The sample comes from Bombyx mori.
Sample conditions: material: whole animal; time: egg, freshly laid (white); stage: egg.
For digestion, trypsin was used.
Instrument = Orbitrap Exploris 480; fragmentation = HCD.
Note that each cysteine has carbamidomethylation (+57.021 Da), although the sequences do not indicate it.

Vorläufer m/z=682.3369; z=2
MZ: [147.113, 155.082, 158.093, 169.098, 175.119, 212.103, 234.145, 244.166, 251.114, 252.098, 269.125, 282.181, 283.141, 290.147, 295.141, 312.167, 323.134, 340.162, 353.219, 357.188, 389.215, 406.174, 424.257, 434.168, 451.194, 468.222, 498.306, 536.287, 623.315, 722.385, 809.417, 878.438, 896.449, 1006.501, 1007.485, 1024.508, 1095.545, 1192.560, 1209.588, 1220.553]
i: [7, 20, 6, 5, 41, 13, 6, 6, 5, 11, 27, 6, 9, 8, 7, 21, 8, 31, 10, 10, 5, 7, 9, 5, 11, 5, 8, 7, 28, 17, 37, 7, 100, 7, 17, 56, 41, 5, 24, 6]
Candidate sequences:
- GPNAQSSVSFVDR	confident, 99%
PTMs: none; Intensity explained: 86%; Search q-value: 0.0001; Order not fixed by the main ion series: G1-P2
Annotation: 155.08: b2, 158.09: y1-NH3, 175.12: y1, 212.10: int. PN, 251.11: b3-H2O, 252.10: b3-NH3, 269.13: b3, 283.14: int. PNA, 290.15: y2, 312.17: a4, 323.13: b4-NH3, 340.16: b4, 389.22: y3, 451.19: b5-NH3, 468.22: b5, 536.29: y4, 623.32: y5, 722.39: y6, 809.42: y7, 878.44: y8-H2O, 896.45: y8, 1006.50: y9-H2O, 1007.49: y9-NH3, 1024.51: y9, 1095.55: y10, 1192.56: y11-NH3, 1209.59: y11